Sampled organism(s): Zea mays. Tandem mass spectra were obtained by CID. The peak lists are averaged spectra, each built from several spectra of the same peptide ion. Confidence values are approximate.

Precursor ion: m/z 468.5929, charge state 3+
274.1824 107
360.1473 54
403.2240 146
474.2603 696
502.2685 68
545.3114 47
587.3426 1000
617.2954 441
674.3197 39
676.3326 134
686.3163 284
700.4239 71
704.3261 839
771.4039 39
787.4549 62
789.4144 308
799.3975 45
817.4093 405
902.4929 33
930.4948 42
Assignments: 274.1824 -> y2, 360.1473 -> internal-PFD, 403.2240 -> y3, 474.2603 -> y4, 502.2685 -> b4, 587.3426 -> y5, 617.2954 -> b5, 676.3326 -> a6, 686.3163 -> b6-H2O, 700.4239 -> y6, 704.3261 -> b6, 787.4549 -> y7, 789.4144 -> a7, 799.3975 -> b7-H2O, 817.4093 -> b7, 902.4929 -> a8, 930.4948 -> b8
Top candidate: TRPFDSILAEVR
Chance of being right: 99%
Could also be: none
Mods: none
Elemental formula: C62H102N18O19
Theoretical neutral mass: 1402.7569 Da
Matched intensity: 97%
Backbone bonds with an ion: 7 of 11
Residues whose order the peaks leave open: T1-F4, V11-R12